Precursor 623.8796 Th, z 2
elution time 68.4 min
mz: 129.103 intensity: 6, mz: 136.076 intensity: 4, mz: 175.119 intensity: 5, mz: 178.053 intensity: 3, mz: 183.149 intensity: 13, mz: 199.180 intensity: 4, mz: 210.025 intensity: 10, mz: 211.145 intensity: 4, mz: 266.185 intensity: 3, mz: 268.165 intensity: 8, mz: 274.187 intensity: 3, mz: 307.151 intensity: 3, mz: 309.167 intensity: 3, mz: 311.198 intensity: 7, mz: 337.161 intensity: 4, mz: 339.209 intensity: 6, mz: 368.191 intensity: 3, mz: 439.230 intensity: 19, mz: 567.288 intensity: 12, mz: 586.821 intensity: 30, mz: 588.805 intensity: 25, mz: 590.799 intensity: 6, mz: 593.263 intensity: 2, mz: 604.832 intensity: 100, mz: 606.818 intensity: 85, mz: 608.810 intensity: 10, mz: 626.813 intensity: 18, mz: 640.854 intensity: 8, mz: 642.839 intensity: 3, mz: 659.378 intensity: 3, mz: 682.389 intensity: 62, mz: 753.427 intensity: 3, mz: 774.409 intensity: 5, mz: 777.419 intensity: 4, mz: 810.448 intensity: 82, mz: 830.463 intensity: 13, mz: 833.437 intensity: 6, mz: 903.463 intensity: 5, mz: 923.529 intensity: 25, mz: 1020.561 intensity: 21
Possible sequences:
- LLPIGAPAAAQPK	0.90
PTMs: none; Molecular formula: C58H99N15O15; Explained intensity: 33%; Bonds covered: 4 of 12; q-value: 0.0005; Order not shown by the fragments: L1-P3, P7-K13
Assignments: 129.103 (y1-H2O+), 199.180 (a2+), 268.165 (int PIG), 368.191 (int AAQP), 439.230 (int PAAAQ), 682.389 (y7+), 753.427 (y8+), 810.448 (y9+), 923.529 (y10+)

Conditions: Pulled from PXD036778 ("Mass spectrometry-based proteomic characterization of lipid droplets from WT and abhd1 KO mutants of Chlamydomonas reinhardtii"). Organism: Chlamydomonas reinhardtii. Conditions of this sample: material: isolated lipid droplets; treatment: nitrogen starvation; genotype: abhd1-1 knockout. Protease used: trypsin. Measurements were performed with Q Exactive HF as the instrument.